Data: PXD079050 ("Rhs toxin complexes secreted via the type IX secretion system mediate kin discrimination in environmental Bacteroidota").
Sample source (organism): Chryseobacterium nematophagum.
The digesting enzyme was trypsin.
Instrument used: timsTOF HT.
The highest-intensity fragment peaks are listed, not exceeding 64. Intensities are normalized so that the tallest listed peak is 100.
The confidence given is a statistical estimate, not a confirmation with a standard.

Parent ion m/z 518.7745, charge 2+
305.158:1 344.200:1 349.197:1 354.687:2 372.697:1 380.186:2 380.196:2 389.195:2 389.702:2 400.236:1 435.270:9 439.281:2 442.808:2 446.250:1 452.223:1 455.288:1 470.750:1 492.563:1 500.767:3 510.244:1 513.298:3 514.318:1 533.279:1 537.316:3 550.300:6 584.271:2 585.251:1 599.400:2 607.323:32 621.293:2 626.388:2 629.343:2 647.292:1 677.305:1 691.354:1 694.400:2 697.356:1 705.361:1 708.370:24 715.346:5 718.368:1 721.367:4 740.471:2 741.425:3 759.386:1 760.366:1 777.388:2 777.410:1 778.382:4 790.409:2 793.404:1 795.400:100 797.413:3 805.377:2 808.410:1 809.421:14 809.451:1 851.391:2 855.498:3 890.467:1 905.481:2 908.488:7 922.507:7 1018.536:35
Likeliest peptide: QISTGDLFR (very strong, 99%)
Modified residues: none; Formula: C45H73N13O15; Calculated monoisotopic mass: 1035.5349 Da; Precursor mass error: -0.4 ppm; Source protein: Adenylate kinase (adk, A0A3M7L7U9); Location: 29-37; Precursor neutral mass: 1035.534 Da; Residues the ladder does not order: L7-R9
Explained peaks: 435.270 [y3], 550.300 [y4], 607.323 [y5], 708.370 [y6], 354.687 [y6++], 795.400 [y7], 908.488 [y8], 305.158 [y2-NH3], 533.279 [y4-NH3], 777.388 [y7-H2O], 778.382 [y7-NH3], 389.195 [y7-H2O++], 890.467 [y8-H2O], 584.271 [b6-H2O], 585.251 [b6-NH3], 697.356 [b7-H2O]